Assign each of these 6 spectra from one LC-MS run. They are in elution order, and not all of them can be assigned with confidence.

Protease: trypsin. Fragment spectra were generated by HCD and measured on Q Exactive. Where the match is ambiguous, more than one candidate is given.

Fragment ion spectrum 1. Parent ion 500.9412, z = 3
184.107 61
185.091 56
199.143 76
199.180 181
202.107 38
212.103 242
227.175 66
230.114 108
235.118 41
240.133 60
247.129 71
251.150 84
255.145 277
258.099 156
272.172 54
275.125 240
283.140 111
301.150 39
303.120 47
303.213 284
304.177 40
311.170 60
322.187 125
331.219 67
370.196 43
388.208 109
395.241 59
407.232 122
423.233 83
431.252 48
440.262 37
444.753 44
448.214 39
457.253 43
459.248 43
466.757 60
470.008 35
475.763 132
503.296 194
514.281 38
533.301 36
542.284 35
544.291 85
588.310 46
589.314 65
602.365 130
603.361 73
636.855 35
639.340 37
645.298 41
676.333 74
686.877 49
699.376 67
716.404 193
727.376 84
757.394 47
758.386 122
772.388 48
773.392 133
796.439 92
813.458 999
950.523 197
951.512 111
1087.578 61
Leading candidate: GATAIHHPNVAEKR [near certain]
Calculated monoisotopic mass: 1499.7957 Da
Share of listed intensity explained: 61%
Protein: Lysyl endopeptidase (Q7M135)
Location: 143-156
Organism: Lysobacter enzymogenes
Cleavage: one end was not made by the enzyme
Peak annotations:
303.21: y2
503.30: y4
602.37: y5
716.40: y6
813.46: y7
407.23: y7++
950.52: y8
475.76: y8++
1087.58: y9
544.29: y9++
686.88: y12++
230.11: b3
301.15: b4
699.38: y6-NH3
796.44: y7-NH3
466.76: y8-H2O++
212.10: b3-H2O
283.14: b4-H2O
235.12: int. HP
247.13: int. HH-CO
251.15: int. IH
275.13: int. HH
311.17: int. PNV
322.19: int. AIH
388.21: int. IHH
423.23: int. TAIH
459.25: int. AIHH

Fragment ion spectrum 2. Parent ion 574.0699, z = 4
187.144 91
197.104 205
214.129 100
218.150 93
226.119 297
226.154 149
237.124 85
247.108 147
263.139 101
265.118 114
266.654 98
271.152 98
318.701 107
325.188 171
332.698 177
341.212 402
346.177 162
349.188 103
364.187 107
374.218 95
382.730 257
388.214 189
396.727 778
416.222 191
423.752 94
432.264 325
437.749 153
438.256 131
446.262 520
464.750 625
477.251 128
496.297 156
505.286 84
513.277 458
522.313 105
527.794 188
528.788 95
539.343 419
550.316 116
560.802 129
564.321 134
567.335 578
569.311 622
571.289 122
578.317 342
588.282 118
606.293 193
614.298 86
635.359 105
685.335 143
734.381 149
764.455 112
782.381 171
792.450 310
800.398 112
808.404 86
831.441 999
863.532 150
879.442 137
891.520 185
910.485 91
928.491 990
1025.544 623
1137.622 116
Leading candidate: GRPK[+57.0215]APQVYTIPPPKEQMAK [toss-up]; else [+57.0215]-GRPKAPQVYTIPPPKEQMAK [long shot]
Peak annotations for the first candidate:
218.15: y2
349.19: y3
477.25: y4
606.29: y5
734.38: y6
831.44: y7
416.22: y7++
928.49: y8
464.75: y8++
1025.54: y9
513.28: y9++
214.13: b2
496.30: b4
567.34: b5
332.70: b6++
792.45: b7
396.73: b7++
891.52: b8
446.26: b8++
527.79: b9++
578.32: b10++
588.28: y5-H2O
910.49: y8-H2O
197.10: b2-NH3
388.21: b7-NH3++
437.75: b8-NH3++
1137.62: b10-H2O
569.31: b10-H2O++
539.34: a5
764.46: a7
226.12: int. PQ
226.15: int. PK
237.12: int. YT-CO
247.11: int. YT-H2O
263.14: int. VY
265.12: int. YT
325.19: int. PQV
346.18: int. VYT-H2O
364.19: int. VYT
614.30: int. PKEQM
685.34: int. PKEQMA

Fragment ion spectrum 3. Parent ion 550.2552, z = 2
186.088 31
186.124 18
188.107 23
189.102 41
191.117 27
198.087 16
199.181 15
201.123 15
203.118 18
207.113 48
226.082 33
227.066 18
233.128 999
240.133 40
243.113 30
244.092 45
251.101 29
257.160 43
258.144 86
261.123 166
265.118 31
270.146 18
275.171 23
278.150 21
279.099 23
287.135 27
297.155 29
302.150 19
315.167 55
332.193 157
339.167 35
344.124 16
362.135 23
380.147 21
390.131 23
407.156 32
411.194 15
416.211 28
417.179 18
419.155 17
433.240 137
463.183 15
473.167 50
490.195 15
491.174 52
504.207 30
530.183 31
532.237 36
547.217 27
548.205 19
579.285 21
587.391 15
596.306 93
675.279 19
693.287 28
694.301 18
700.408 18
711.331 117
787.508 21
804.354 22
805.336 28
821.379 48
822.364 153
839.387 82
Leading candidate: [+26.0157]-SFQDYTGQK [very likely]
Calculated monoisotopic mass: 1098.4982 Da
Share of listed intensity explained: 73%
Protein: Zinc finger CCHC domain-containing protein 17 (ZCCHC17, Q9NP64)
Location: 114-122
Organism: Homo sapiens
Peak annotations:
275.17: y2
332.19: y3
433.24: y4
596.31: y5
711.33: y6
839.39: y7
261.12: b2
504.21: b4
257.16: y2-H2O
258.14: y2-NH3
315.17: y3-NH3
416.21: y4-NH3
694.30: y6-NH3
821.38: y7-H2O
822.36: y7-NH3
411.19: y7-H2O++
243.11: b2-H2O
233.13: a2
186.09: int. GQ
244.09: int. QD
251.10: int. DY-CO
265.12: int. YT
279.10: int. DY
287.14: int. TGQ
362.14: int. DYT-H2O
380.15: int. DYT
407.16: int. QDY

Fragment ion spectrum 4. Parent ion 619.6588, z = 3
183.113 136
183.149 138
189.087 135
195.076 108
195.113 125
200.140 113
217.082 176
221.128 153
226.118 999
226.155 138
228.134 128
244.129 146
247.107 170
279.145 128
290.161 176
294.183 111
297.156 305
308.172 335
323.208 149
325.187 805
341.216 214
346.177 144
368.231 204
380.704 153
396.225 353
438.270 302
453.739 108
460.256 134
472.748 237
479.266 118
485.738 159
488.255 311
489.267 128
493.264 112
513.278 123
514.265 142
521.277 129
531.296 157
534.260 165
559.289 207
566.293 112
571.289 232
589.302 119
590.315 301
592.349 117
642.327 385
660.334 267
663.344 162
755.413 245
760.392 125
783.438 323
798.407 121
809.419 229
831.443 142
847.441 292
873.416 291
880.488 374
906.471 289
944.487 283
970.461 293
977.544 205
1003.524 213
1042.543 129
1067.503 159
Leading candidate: no peptide assigned

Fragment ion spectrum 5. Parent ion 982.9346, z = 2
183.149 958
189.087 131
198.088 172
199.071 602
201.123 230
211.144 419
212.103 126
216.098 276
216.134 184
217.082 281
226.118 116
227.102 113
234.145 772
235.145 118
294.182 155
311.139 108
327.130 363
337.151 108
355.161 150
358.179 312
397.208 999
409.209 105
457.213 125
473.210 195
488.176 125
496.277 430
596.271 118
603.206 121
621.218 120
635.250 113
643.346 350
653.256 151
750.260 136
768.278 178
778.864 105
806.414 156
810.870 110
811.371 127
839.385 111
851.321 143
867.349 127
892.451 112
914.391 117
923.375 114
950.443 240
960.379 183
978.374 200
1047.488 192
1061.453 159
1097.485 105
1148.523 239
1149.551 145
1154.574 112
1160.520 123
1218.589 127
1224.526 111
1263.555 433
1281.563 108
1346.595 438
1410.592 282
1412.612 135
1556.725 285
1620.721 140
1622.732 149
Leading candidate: unknown

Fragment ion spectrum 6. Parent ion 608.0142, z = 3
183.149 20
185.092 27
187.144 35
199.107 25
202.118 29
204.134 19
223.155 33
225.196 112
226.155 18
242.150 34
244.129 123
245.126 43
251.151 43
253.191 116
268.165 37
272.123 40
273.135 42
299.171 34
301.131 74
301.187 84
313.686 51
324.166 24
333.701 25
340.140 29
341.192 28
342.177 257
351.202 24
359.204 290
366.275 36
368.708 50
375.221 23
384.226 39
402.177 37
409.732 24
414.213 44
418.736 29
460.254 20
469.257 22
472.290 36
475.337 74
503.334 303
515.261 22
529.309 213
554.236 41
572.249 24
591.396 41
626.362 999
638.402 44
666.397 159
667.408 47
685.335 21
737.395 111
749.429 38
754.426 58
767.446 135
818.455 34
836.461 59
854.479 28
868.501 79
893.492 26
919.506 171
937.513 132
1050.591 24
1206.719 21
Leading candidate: [+26.0157]-LLIHYTSTLQPGIPSR [very likely]
Calculated monoisotopic mass: 1821.0149 Da
Share of listed intensity explained: 79%
Peak annotations:
359.20: y3
472.29: y4
529.31: y5
626.36: y6
313.69: y6++
754.43: y7
253.19: b2
366.28: b3
503.33: b4
666.40: b5
333.70: b5++
767.45: b6
384.23: b6++
854.48: b7
245.13: y2-NH3
341.19: y3-H2O
342.18: y3-NH3
737.40: y7-NH3
368.71: y7-H2O++
749.43: b6-H2O
375.22: b6-H2O++
836.46: b7-H2O
418.74: b7-H2O++
937.51: b8-H2O
469.26: b8-H2O++
1050.59: b9-H2O
225.20: a2
475.34: a4
638.40: a5
185.09: int. PS
223.16: int. IH-CO
242.15: int. LQ
251.15: int. IH
268.17: int. PGI
273.14: int. HY-CO
301.13: int. HY
402.18: int. HYT
414.21: int. IHY
515.26: int. IHYT